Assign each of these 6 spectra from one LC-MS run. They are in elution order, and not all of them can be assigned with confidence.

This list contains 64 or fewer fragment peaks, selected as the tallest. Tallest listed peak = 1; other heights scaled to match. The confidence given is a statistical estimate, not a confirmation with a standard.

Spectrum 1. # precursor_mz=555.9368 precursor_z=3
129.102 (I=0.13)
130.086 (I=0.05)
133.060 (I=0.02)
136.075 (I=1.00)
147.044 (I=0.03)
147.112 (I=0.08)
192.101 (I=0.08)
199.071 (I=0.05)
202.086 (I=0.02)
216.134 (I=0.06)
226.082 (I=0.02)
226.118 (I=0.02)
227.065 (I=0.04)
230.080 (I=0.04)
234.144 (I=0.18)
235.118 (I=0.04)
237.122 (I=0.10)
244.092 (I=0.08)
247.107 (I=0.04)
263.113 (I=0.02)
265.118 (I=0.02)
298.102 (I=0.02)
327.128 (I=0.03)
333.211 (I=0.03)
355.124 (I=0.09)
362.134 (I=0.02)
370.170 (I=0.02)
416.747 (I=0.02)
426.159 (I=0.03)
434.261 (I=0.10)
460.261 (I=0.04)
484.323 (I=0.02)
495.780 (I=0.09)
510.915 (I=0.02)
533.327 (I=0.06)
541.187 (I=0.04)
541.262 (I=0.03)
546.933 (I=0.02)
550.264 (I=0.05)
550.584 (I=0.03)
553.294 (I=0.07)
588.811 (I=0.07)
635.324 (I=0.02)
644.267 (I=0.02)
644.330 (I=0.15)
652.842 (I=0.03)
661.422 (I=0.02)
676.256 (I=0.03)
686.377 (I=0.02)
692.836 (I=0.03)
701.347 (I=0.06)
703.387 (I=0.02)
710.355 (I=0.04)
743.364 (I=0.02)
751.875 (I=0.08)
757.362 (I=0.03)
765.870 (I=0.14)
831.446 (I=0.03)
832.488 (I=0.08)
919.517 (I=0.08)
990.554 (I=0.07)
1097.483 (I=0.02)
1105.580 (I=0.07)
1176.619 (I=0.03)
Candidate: YT(-h2o)DQADASGNKVTVSK
Estimated confidence: 55%
Competing matches: YTD(-h2o)QADASGNKVTVSK 35%
The site of the modification is ambiguous.
Fragment assignments (top candidate):
129.102: y(1)-H2O+
130.086: y(1)-NH3+
136.075: imm. Y
147.112: y(1)+
199.071: internal-T(-h2o)D
216.134: y(2)-H2O+
234.144: y(2)+
244.092: internal-DQ
247.107: b(2)+
327.128: internal-T(-h2o)DQ
333.211: y(3)+
362.134: b(3)+
416.747: y(8)++
434.261: y(4)+
460.261: y(9)++
495.780: y(10)++
533.327: y(5)+
550.264: precursor-NH3+++
553.294: y(11)++
588.811: y(12)++
644.330: y(13)-NH3++
652.842: y(13)++
661.422: y(6)+
676.256: b(6)+
701.347: y(14)-H2O++
710.355: y(14)++
743.364: y(15)-NH3++
751.875: y(15)++
832.488: y(8)+
919.517: y(9)+
990.554: y(10)+
1105.580: y(11)+
1176.619: y(12)+

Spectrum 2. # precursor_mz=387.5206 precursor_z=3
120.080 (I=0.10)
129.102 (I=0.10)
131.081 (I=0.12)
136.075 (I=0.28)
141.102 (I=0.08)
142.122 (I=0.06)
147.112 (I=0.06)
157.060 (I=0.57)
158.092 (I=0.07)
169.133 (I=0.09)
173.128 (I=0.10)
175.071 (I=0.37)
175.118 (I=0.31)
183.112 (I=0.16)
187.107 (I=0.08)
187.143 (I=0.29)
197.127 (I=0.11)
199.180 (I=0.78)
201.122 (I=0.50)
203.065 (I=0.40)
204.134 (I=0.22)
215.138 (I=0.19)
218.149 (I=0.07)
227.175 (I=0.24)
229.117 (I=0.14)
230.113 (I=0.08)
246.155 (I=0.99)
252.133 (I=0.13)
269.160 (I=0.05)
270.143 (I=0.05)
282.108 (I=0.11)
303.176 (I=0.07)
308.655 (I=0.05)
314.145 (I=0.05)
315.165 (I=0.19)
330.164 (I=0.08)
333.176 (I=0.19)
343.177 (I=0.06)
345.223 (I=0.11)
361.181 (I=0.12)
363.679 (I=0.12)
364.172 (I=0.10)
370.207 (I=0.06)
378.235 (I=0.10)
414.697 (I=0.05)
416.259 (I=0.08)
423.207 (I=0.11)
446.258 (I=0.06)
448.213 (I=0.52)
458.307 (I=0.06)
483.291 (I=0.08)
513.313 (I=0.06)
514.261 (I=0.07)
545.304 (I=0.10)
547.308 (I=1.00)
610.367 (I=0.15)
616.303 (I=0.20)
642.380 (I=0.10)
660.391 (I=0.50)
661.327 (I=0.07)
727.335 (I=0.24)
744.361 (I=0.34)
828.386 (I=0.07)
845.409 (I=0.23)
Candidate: SDLTQS(-h2o)VSDAR
Estimated confidence: 85%
Fragment assignments:
158.092: y(1)-NH3+
175.071: a(2)+
175.118: y(1)+
203.065: b(2)+
246.155: y(2)+
308.655: y(6)++
330.164: internal-DLT
361.181: y(3)+
363.679: y(7)-H2O++
364.172: y(7)-NH3++
414.697: y(8)-NH3++
423.207: y(8)++
448.213: y(4)+
616.303: y(6)+
727.335: y(7)-NH3+
744.361: y(7)+
828.386: y(8)-NH3+
845.409: y(8)+

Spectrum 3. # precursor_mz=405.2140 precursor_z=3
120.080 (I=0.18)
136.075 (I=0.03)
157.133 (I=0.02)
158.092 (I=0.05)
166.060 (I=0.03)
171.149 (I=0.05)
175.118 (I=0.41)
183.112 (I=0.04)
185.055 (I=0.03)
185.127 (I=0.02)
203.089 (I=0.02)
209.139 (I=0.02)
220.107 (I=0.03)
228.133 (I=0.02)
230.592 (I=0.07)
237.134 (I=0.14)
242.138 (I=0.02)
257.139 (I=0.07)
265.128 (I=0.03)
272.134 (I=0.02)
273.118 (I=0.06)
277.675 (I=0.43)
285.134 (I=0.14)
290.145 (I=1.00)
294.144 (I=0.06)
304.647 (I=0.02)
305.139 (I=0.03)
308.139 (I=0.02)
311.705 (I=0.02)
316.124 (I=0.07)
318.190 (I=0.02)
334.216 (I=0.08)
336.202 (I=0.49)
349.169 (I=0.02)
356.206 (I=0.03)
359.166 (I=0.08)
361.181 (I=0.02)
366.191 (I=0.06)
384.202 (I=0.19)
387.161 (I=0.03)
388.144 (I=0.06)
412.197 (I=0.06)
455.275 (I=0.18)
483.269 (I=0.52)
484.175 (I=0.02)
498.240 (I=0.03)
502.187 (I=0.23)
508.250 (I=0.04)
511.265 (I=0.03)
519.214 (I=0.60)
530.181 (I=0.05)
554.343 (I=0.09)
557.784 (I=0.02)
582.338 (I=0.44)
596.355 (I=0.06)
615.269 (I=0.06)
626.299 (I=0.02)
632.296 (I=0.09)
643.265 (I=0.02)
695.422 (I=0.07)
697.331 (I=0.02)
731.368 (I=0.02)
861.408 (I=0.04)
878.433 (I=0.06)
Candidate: VVHFVLNN(deam)DR
Estimated confidence: 99%
Fragment assignments:
120.080: imm. F
158.092: y(1)-NH3+
171.149: a(2)+
175.118: y(1)+
203.089: y(3)++
209.139: internal-VH-CO
228.133: internal-LN
237.134: internal-VH
242.138: b(4)++
257.139: internal-HF-CO
272.134: y(2)-H2O+
273.118: y(2)-NH3+
285.134: internal-HF
290.145: y(2)+
308.139: y(5)-NH3++
318.190: b(3)-H2O+
336.202: b(3)+
384.202: internal-VHF
387.161: y(3)-H2O+
388.144: y(3)-NH3+
455.275: a(4)+
483.269: b(4)+
502.187: y(4)-NH3+
508.250: y(8)++
519.214: y(4)+
554.343: a(5)+
557.784: y(9)++
582.338: b(5)+
615.269: y(5)-NH3+
632.296: y(5)+
695.422: b(6)+
731.368: y(6)+
861.408: y(7)-NH3+
878.433: y(7)+

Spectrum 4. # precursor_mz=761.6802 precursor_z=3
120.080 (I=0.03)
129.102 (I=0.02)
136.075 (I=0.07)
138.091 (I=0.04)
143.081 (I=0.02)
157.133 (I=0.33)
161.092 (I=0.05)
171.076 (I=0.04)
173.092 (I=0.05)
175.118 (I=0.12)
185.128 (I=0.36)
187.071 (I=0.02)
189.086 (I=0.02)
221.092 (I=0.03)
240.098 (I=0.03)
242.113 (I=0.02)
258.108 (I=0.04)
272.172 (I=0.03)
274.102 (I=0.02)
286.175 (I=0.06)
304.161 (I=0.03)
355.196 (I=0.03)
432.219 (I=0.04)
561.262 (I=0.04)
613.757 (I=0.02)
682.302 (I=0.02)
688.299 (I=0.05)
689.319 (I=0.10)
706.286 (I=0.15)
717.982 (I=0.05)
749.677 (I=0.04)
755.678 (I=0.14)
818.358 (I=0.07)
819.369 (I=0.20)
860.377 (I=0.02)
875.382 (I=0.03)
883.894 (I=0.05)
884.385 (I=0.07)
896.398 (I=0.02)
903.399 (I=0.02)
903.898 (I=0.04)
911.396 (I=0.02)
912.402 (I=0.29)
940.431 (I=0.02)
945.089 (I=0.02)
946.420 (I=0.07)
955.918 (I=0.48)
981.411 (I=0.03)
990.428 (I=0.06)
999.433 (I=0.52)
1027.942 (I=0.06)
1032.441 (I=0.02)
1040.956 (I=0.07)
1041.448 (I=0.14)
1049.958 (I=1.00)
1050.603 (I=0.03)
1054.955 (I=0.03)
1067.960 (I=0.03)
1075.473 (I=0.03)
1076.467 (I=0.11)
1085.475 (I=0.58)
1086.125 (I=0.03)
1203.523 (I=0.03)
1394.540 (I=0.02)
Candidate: IATSSGEILGEQEQEQEQER with a sodium ion in place of a proton (+21.982 Da) (unlocalised)
Estimated confidence: 90%
Fragment assignments:
157.133: a(2)+
161.092: internal-TS-CO
171.076: internal-TS-H2O
173.092: internal-AT
175.118: y(1)+
185.128: b(2)+
187.071: internal-GE
189.086: internal-TS
240.098: internal-QE-H2O
258.108: internal-QE
274.102: internal-SGE
286.175: b(3)+
304.161: y(2)+
355.196: b(4)-H2O+
432.219: y(3)+
561.262: y(4)+
689.319: y(5)+
706.286: y(11)++
755.678: precursor-H2O+++
818.358: y(6)+
819.369: y(13)++
875.382: y(14)-NH3++
883.894: y(14)++
903.399: y(15)-H2O++
903.898: y(15)-H2O++ iso1
912.402: y(15)++
946.420: y(7)+
955.918: y(16)++
990.428: y(17)-H2O++
999.433: y(17)++
1040.956: y(18)-H2O++
1041.448: y(18)-NH3++
1049.958: y(18)++
1076.467: y(19)-H2O++
1085.475: y(19)++
1203.523: y(9)+
1394.540: y(11)-NH3+

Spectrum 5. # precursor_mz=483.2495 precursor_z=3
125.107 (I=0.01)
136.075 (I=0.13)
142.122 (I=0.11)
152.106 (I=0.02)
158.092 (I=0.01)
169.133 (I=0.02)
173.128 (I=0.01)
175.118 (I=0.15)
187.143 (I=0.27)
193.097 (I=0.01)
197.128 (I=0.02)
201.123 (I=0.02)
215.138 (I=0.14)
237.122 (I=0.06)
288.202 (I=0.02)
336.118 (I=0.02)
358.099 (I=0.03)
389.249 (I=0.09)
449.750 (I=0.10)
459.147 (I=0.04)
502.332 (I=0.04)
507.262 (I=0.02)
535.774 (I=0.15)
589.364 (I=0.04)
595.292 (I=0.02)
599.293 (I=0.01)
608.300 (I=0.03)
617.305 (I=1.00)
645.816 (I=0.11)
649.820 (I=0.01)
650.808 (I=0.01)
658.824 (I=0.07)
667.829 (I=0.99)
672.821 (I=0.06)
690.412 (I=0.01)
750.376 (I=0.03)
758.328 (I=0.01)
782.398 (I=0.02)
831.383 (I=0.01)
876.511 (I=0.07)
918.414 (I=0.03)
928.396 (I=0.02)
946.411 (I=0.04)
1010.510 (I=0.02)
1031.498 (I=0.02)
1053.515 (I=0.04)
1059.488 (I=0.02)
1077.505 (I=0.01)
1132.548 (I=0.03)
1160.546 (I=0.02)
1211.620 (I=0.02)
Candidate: ITYGDVSTSITLR plus a sodium ion in place of a proton (+21.982 Da), site not determined
Estimated confidence: 90%
Fragment assignments:
136.075: imm. Y
158.092: y(1)-NH3+
173.128: internal-SI-CO
175.118: y(1)+
187.143: a(2)+
197.128: b(2)-H2O+
201.123: internal-SI
215.138: b(2)+
288.202: y(2)+
358.099: internal-YGD(na)
389.249: y(3)+
459.147: internal-TYGD(na)
502.332: y(4)+
507.262: y(9)++
535.774: y(10)++
589.364: y(5)+
608.300: y(11)-H2O++
617.305: y(11)++
658.824: y(12)-H2O++
667.829: y(12)++
690.412: y(6)+
758.328: b(7)+
876.511: y(8)+
918.414: a(9)+
928.396: b(9)-H2O+
946.411: b(9)+
1031.498: a(10)+
1053.515: y(10)-NH3+
1059.488: b(10)+
1132.548: a(11)+
1160.546: b(11)+

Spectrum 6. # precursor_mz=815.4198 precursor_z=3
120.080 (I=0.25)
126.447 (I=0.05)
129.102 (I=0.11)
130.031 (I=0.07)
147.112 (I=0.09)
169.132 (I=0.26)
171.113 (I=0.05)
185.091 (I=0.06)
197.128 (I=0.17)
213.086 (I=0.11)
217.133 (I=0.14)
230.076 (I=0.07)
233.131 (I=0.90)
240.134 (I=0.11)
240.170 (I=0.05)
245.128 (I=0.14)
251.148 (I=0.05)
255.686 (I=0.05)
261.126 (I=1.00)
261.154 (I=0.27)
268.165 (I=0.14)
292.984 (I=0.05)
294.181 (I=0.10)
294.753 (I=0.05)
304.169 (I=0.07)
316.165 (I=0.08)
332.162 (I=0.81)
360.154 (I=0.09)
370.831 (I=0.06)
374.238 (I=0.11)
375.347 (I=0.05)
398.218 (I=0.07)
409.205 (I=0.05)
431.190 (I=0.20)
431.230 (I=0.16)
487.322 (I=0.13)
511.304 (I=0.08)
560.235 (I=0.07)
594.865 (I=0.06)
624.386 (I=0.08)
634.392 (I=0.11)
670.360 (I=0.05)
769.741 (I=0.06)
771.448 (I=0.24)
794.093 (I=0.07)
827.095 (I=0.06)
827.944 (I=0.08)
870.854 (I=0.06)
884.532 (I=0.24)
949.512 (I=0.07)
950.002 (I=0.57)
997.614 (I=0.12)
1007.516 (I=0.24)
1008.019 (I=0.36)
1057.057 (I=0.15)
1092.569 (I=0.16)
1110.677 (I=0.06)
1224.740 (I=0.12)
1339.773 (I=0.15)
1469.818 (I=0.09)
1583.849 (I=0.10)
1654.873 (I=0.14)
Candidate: M(ox)LAVDPFADEN(deam)NLILHFLINK
Estimated confidence: 90%
Competing matches: M(ox)LAVDPFADENN(deam)LILHFLINK 5%
The site of the modification is ambiguous.
Fragment assignments (top candidate):
120.080: imm. F
129.102: y(1)-H2O+
147.112: y(1)+
171.113: internal-AV
185.091: internal-DP-CO
197.128: b(2)-CH4SO+
213.086: internal-DP
217.133: internal-PF-CO
230.076: internal-N(deam)N
233.131: a(2)+
245.128: internal-PF
251.148: internal-LH
261.126: b(2)+
261.154: y(2)+
268.165: b(3)-CH4SO+
304.169: a(3)+
316.165: internal-PFA
332.162: b(3)+
360.154: internal-DPF
374.238: y(3)+
398.218: internal-LHF
431.190: internal-DPFA
431.230: b(4)+
487.322: y(4)+
511.304: internal-ILHF
560.235: internal-PFADE
634.392: y(5)+
771.448: y(6)+
794.093: precursor-CH4SO+++
827.944: y(14)++
884.532: y(7)+
950.002: y(16)++
997.614: y(8)+
1007.516: y(17)++
1008.019: y(17)++ iso1
1057.057: y(18)++
1224.740: y(10)+
1339.773: y(11)+
1583.849: y(13)+
1654.873: y(14)+

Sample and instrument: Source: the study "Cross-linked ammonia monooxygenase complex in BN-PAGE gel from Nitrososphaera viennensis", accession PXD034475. The sample was sourced from Nitrososphaera viennensis EN76. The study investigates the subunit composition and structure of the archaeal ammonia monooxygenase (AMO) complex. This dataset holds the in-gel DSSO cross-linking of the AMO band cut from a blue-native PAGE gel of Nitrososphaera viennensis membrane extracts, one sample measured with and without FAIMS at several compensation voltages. Membranes from ultracentrifugation, DDM extraction, BN-PAGE; AMO band cut and cross-linked in-gel with DSSO, trypsin digestion; nano-LC (UltiMate 3000 RSLC) on Q Exactive HF-X, with or without FAIMS at CV -40/-55/-70 V. Recorded for this sample: strain: EN76; material: membrane protein complex (ammonia monooxygenase band); treatment: DSSO cross-linking; medium: freshwater medium with ammonium chloride and pyruvate, continuous culture; extract: DDM membrane extract, BN-PAGE band 7. Enzyme used for proteolysis: trypsin. Precursors were fragmented using HCD.